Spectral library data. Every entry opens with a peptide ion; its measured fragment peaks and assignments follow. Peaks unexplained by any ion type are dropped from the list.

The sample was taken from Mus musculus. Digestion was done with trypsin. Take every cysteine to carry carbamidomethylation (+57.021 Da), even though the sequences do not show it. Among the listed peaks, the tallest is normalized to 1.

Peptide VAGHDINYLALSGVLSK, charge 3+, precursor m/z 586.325
110.072[0.11] (H immonium)
129.102[0.18] (y1-H2O)
130.085[0.07] (y1-NH3)
136.076[1.00] (Y immonium)
143.119[0.03] (a2)
147.112[0.10] (y1)
157.134[0.10] (internal-LA-CO)
185.128[0.06] (internal-LA)
201.123[0.08] (internal-LS)
216.133[0.07] (y2-H2O)
234.145[0.22] (y2)
244.129[0.11] (internal-SGV)
329.217[0.06] (y3-H2O)
347.230[0.22] (y3)
354.175[0.06] (b7++)
357.213[0.08] (internal-LSGV)
435.708[0.06] (b8++)
480.221[0.07] (b5)
492.251[0.04] (b9++)
503.318[0.17] (y5)
590.351[0.51] (y6)
593.305[0.12] (b6)
689.343[0.04] (b7-H2O)
703.434[0.33] (y7)
707.346[0.43] (b7)
774.473[0.60] (y8)
842.413[0.09] (a8)
870.407[0.56] (b8)
887.554[0.08] (y9)
983.493[0.06] (b9)
1054.529[0.12] (b10)
Assignment confidence: 99%

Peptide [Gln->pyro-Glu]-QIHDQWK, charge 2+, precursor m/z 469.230
101.071[0.05] (Q immonium)
110.072[1.00] (H immonium)
129.102[0.84] (y1-H2O)
130.086[0.46] (y1-NH3)
147.113[0.51] (y1)
159.092[0.36] (W immonium)
197.128[0.31] (a2)
244.093[0.14] (internal-DQ)
253.093[0.16] (internal-HD)
316.164[0.06] (y2-NH3)
333.192[0.28] (y2)
334.187[0.20] (a3)
344.168[0.03] (b3-H2O)
348.166[0.03] (y5-H2O++)
357.171[0.72] (y5++)
362.182[0.43] (b3)
381.150[0.12] (internal-HDQ)
430.173[0.03] (internal-DQW)
443.240[0.11] (y3-H2O)
444.222[0.15] (y3-NH3)
460.715[0.07] (p-NH3++)
461.251[0.10] (y3)
477.208[0.49] (b4)
494.235[0.24] (internal-IHDQ)
559.252[0.04] (y4-NH3)
567.226[0.08] (internal-HDQW)
576.276[0.44] (y4)
605.266[0.50] (b5)
695.332[0.04] (y5-H2O)
713.336[0.13] (y5)
Assignment confidence: 99%

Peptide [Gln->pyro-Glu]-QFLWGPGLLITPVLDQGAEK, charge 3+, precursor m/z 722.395
101.072[0.08] (Q immonium)
102.055[0.13] (E immonium)
120.081[0.82] (F immonium)
129.102[0.51] (y1-H2O)
130.086[0.10] (y1-NH3)
147.113[0.23] (y1)
159.092[1.00] (W immonium)
212.103[0.10] (internal-GPG)
231.114[0.07] (a2)
268.165[0.15] (internal-PGL)
325.187[0.15] (internal-GPGL)
372.190[0.09] (b3)
381.250[0.10] (internal-PGLL)
478.756[0.18] (y9++)
514.262[0.10] (y5-H2O)
529.280[0.06] (y10++)
532.273[0.11] (y5)
553.296[0.06] (internal-PVLDQ)
558.272[0.18] (b4)
615.287[0.06] (b5)
633.356[0.06] (y12-H2O++)
647.302[0.12] (y6)
760.381[0.24] (y7)
804.450[0.05] (y16++)
859.450[0.07] (y8)
882.453[0.06] (b8)
956.503[0.57] (y9)
1057.549[0.30] (y10)
1170.634[0.12] (y11)
Assignment confidence: 99%